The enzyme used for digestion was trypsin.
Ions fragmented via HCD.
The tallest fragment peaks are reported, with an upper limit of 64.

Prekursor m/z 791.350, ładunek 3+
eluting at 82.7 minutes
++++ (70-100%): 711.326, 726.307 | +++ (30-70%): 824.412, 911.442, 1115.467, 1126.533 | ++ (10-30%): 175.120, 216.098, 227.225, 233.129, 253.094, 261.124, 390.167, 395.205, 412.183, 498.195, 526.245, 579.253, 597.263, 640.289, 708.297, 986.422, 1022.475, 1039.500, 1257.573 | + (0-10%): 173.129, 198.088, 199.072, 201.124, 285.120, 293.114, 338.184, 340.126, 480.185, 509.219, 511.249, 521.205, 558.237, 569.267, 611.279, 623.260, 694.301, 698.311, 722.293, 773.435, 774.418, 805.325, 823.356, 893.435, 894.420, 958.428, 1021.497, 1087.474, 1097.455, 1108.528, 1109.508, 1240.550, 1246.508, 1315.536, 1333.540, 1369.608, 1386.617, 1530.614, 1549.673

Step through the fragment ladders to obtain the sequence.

The 3+ precursor at m/z 791.350 corresponds to a neutral mass of 2371.028 Da.

Beginning at water plus a proton (19.018), read the y ions from the C-terminus:
y1 175.120: +156.102 = R
y2 338.184: +163.064 = Y
y3 395.205: +57.021 = G
y4 526.245: +131.040 = M
y5 640.289: +114.044 = N
y6 711.326: +71.037 = A
y7 824.412: +113.086 = L/I
y8 911.442: +87.030 = S
y9 1039.500: +128.058 = Q
y10 1126.533: +87.033 = S
y11 1257.573: +131.040 = M
y12 1386.617: +129.044 = E
y13 1549.673: +163.056 = Y
From the last y ion up to MH+: 822.36 = residues not identified by this step

b ladder from the N-terminus, baseline proton = 1.007:
b2 253.094: +252.087 = a mass that would fit D + H
b3 340.126: +87.032 = S
b5 498.195: +158.069 = a mass that would fit A + S, or G + T
b6 597.263: +99.068 = V
b7 726.307: +129.044 = E
b8 823.356: +97.049 = P
b9 986.422: +163.066 = Y
b10 1115.467: +129.045 = E
b11 1246.508: +131.041 = M
b12 1333.540: +87.032 = S

Together the steps give <252.087>S<158.069>VEPYEMSQSLANMGYR, with each open stretch written as its mass. L is written for L/I.

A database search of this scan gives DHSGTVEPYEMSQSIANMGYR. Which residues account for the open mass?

- DH: calculated 252.086, observed 252.087
- GT: calculated 158.069, observed 158.069
Peptide mass: 2371.021 Da (calculated).

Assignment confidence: confident, 99%
Peak identities:
173.129,internal TV-CO
175.120,y1
198.088,internal SQ-H2O
201.124,internal TV
216.098,internal SQ
233.129,internal PY-CO
253.094,b2
261.124,internal PY
293.114,internal YE
338.184,y2
340.126,b3
390.167,internal EPY
395.205,y3
412.183,b8²⁺
480.185,b5-H2O
498.195,b5
509.219,y4-NH3
511.249,y9-H2O²⁺
521.205,internal PYEM
526.245,y4
558.237,b10²⁺
569.267,a6
579.253,b6-H2O
597.263,b6
623.260,y5-NH3
640.289,y5
694.301,y6-NH3
698.311,a7
708.297,b7-H2O
711.326,y6
722.293,b13-H2O²⁺
726.307,b7
823.356,b8
824.412,y7
893.435,y8-H2O
894.420,y8-NH3
911.442,y8
958.428,a9
986.422,b9
1021.497,y9-H2O
1022.475,y9-NH3
1039.500,y9
1087.474,a10
1097.455,b10-H2O
1108.528,y10-H2O
1109.508,y10-NH3
1115.467,b10
1126.533,y10
1240.550,y11-NH3
1246.508,b11
1257.573,y11
1315.536,b12-H2O
1333.540,b12
1386.617,y12
1530.614,b14-H2O
1549.673,y13